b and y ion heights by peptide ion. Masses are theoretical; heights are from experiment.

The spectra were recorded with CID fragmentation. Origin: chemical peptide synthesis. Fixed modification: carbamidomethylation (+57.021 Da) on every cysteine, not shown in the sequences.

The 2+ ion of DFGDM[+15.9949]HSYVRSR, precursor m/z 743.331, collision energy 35
262.15 5 y2+
263.10 1 b2+
320.12 4 b3+
360.13 2 b6++
418.25 22 y3+
435.15 4 b4+
452.74 28 y7++
485.17 27 b8++
517.32 26 y4+
526.26 527 y8++
583.77 15 y9++
612.28 31 y10++
612.76 31 b10++
656.27 20 b11++
680.38 27 y5+
685.82 999 y11++
719.25 20 b6+
767.42 13 y6+
806.28 4 b7+
904.47 4 y7+
969.34 14 b8+
1068.41 4 b9+
1166.54 3 y9+
1224.51 10 b10+
1311.54 19 b11+

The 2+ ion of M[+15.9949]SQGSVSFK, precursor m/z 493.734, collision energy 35
147.11 93 y1+
235.07 460 b2+
284.16 10 y5++
294.18 358 y2+
363.13 413 b3+
376.70 602 y7++
381.21 851 y3+
420.15 342 b4+
420.22 342 y8++
480.28 178 y4+
507.19 43 b5+
567.31 206 y5+
606.26 198 b6+
624.34 999 y6+
693.29 121 b7+
752.39 776 y7+
839.43 242 y8+
840.36 208 b8+

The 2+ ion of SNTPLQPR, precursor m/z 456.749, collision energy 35
175.12 8 y1+
202.08 283 b2+
257.16 27 y4++
272.17 433 y2+
303.13 402 b3+
305.69 43 y5++
356.21 253 y6++
400.18 94 b4+
400.23 94 y3+
413.23 17 y7++
513.27 57 b5+
513.31 57 y4+
610.37 999 y5+
641.33 225 b6+
711.41 287 y6+
738.38 1 b7+
825.46 1 y7+

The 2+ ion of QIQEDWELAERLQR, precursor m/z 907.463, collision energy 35
303.18 15 y2+
370.21 20 b3+
416.26 91 y3+
443.27 81 y7++
499.25 29 b4+
572.36 190 y4+
600.83 999 y9++
614.28 90 b5+
658.34 186 y10++
699.84 19 b11++
701.41 19 y5+
722.86 61 y11++
756.38 36 b12++
786.89 66 y12++
800.36 51 b6+
820.41 138 b13++
843.43 449 y13++
885.53 332 y7+
929.40 10 b7+
1014.57 27 y8+
1042.48 25 b8+
1113.52 36 b9+
1200.65 369 y9+
1242.56 43 b10+
1315.68 15 y10+
1398.66 23 b11+
1444.72 3 y11+
1511.75 4 b12+
1572.78 6 y12+
1639.81 185 b13+

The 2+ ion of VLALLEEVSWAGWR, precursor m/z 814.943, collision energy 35
284.20 36 b3+
361.20 190 y2+
397.28 75 b4+
418.22 589 y3+
489.26 782 y4+
510.36 125 b5+
560.26 5 y9++
639.41 108 b6+
673.35 46 y11++
675.34 922 y5+
708.87 74 y12++
762.37 999 y6+
765.41 64 y13++
768.45 279 b7+
861.44 295 y7+
867.52 616 b8+
954.55 333 b9+
990.48 250 y8+
1119.52 379 y9+
1140.63 146 b10+
1211.67 431 b11+
1232.61 165 y10+
1268.69 157 b12+
1345.69 32 y11+
1416.73 31 y12+
1454.77 103 b13+
1529.81 1 y13+

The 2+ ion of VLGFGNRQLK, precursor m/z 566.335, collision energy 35
213.16 97 b2+
260.20 34 y2+
270.18 62 b3+
329.70 4 y5++
358.21 23 y6++
388.26 16 y3+
417.25 11 b4+
431.75 117 y7++
436.74 36 b8++
460.26 999 y8++
474.27 6 b5+
493.28 38 b9++
516.80 557 y9++
544.36 35 y4+
588.31 6 b6+
658.40 44 y5+
715.42 267 y6+
744.42 51 b7+
862.49 54 y7+
872.47 113 b8+
919.51 489 y8+
985.56 280 b9+
1032.59 16 y9+

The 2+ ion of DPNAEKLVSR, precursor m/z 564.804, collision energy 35
175.12 2 y1+
213.09 3 b2+
262.15 9 y2+
327.13 5 b3+
328.16 1 b6++
361.22 13 y3+
366.22 1 y6++
384.70 1 b7++
398.17 10 b4+
401.74 4 y7++
434.23 1 b8++
458.76 47 y8++
474.30 20 y4+
477.75 1 b9++
507.29 999 y9++
527.21 15 b5+
602.40 28 y5+
655.30 3 b6+
731.44 23 y6+
768.39 4 b7+
802.48 29 y7+
867.46 6 b8+
916.52 7 y8+
954.49 2 b9+
1013.57 1 y9+

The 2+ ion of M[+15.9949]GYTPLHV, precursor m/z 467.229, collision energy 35
205.06 211 b2+
233.14 38 y4++
255.15 282 y2+
283.67 11 y5++
365.20 18 y6++
368.13 651 b3+
368.23 651 y3+
408.69 411 b7++
465.28 1 y4+
566.23 999 b5+
566.33 999 y5+
679.31 49 b6+
729.39 192 y6+
786.41 116 y7+
816.37 12 b7+

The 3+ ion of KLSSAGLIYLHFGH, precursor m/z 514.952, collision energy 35
156.08 55 y1+
165.11 1 b3++
213.10 48 y2+
242.19 34 b2+
244.15 1 b5++
249.12 169 y4++
272.66 3 b6++
305.66 84 y5++
329.20 31 b7++
329.22 31 b3+
360.17 186 y3+
385.74 30 b8++
387.19 372 y6++
416.25 42 b4+
443.73 205 y7++
467.27 50 b9++
487.29 29 b5+
497.23 630 y4+
500.27 66 y8++
523.82 6 b10++
528.78 48 y9++
544.31 102 b6+
564.30 96 y10++
592.35 123 b11++
607.82 98 y11++
610.31 393 y5+
651.34 507 y12++
657.39 487 b7+
665.88 33 b12++
694.39 196 b13++
707.88 999 y13++
770.48 359 b8+
773.37 655 y6+
886.46 162 y7+
933.54 136 b9+
999.54 20 y8+
1046.62 47 b10+
1056.56 34 y9+
1127.60 6 y10+
1183.68 1 b11+
1214.63 4 y11+
1301.66 1 y12+

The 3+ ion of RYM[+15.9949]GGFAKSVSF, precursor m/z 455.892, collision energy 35
166.09 253 y1+
234.11 22 b3++
253.12 134 y2+
262.62 30 b4++
284.16 5 y5++
291.13 109 b5++
319.68 63 y6++
320.17 63 b2+
352.19 25 y3+
364.66 69 b6++
393.21 81 y7++
400.18 165 b7++
421.72 12 y8++
439.22 35 y4+
450.23 64 y9++
464.23 16 b8++
467.21 14 b3+
507.74 27 b9++
524.23 30 b4+
557.28 279 b10++
567.31 108 y5+
581.25 130 b5+
600.80 999 b11++
638.35 151 y6+
728.32 107 b6+
785.42 53 y7+
799.36 46 b7+
842.44 3 y8+
899.46 2 y9+
927.45 1 b8+
1014.48 1 b9+

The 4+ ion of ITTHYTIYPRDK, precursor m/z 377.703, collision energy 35
140.09 1 y3+++
147.11 9 y1+
209.62 1 y3++
215.14 31 b2+
227.13 8 b4++
258.15 6 y4++
262.14 2 y2+
264.49 1 y6+++
298.17 2 y7+++
308.66 5 b5++
316.19 1 b3+
339.68 18 y5++
352.52 34 y8+++
359.18 11 b6++
396.22 6 y6++
398.21 26 y9+++
415.72 2 b7++
418.24 3 y3+
431.89 419 y10+++
446.75 19 y7++
454.57 22 b11+++
465.57 999 y11+++
497.26 2 b8++
515.29 26 y4+
528.28 43 y8++
596.81 62 y9++
616.31 4 b5+
647.33 3 y10++
678.36 7 y5+
681.35 1 b11++
717.36 7 b6+
791.44 1 y6+
892.49 1 y7+
1055.55 1 y8+

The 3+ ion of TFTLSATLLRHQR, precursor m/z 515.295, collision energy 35
175.12 3 y1+
249.12 91 b2+
298.67 3 y4++
303.18 6 y2+
350.17 17 b3+
355.21 8 y5++
440.24 7 y3+
462.28 13 y7++
463.26 11 b4+
497.80 74 y8++
541.31 128 y9++
550.29 5 b5+
552.82 5 b10++
596.34 1 y4+
597.86 101 y10++
621.32 4 b6+
621.35 4 b11++
648.38 999 y11++
685.38 5 b12++
709.42 3 y5+
722.37 22 b7+
835.46 1 b8+

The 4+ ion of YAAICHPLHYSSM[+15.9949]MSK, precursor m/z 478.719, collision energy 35
147.11 7 y1+
183.10 4 y3++
234.14 6 y2+
235.11 109 b2+
256.61 2 y4++
300.13 1 y5++
306.14 16 b3+
355.18 6 b9+++
358.66 15 b6++
365.19 6 y3+
367.17 5 y9+++
399.52 22 y10+++
407.19 8 b7++
409.53 12 b10+++
419.23 10 b4+
425.18 21 y7++
438.54 39 b11+++
445.21 14 y11+++
463.73 17 b8++
467.55 22 b12+++
493.71 6 y8++
498.55 48 y12+++
512.22 10 y4+
516.56 8 b13+++
532.26 50 b9++
536.24 48 y13+++
559.92 999 y14+++
560.24 999 b14+++
579.26 12 b5+
583.60 353 y15+++
589.25 16 b15+++
598.78 90 y10++
599.25 90 y5+
667.30 36 y11++
686.28 23 y6+
716.32 6 b6+
747.32 72 y12++
803.86 11 y13++
813.37 1 b7+
839.86 2 b14++
849.35 7 y7+
883.38 1 b15++
926.46 2 b8+
986.41 1 y8+
1099.49 1 y9+